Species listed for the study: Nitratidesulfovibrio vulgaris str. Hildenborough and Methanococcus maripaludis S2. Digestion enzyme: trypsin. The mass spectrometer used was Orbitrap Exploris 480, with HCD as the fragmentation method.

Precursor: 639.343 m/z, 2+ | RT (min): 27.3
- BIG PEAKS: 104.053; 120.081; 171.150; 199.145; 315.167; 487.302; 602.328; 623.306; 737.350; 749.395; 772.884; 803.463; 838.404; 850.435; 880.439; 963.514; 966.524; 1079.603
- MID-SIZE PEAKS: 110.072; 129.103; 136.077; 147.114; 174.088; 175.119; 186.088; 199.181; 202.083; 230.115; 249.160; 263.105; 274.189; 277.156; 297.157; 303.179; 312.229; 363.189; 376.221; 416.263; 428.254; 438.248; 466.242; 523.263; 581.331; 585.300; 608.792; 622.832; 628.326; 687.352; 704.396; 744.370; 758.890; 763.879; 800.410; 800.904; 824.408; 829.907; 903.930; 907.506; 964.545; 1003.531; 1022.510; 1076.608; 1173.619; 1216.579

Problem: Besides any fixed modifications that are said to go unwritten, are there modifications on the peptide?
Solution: No, there is none to report.

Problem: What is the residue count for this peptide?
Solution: The peptide is 11 residues long.

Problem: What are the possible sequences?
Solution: NSLLLNPYSEK
Posterior probability: 0.99

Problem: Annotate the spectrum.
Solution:
y1-H2O 129.103
imm(Y) 136.077
y1 147.114
a2 174.088
b2 202.083
b3-H2O 297.157
b3 315.167
y3 363.189
b4 428.254
y5 623.306
y6 737.350
y7 850.435
y8 963.514
y9 1076.608
Probably mixed in: GATVHGHSLRLDENGMMFDALQR (4+), giving y1 175.119, b3 230.115, y2 303.179, y3 416.263, b5 466.242, y4 487.302, b6 523.263, y5 602.328, y6 749.395, y7 880.439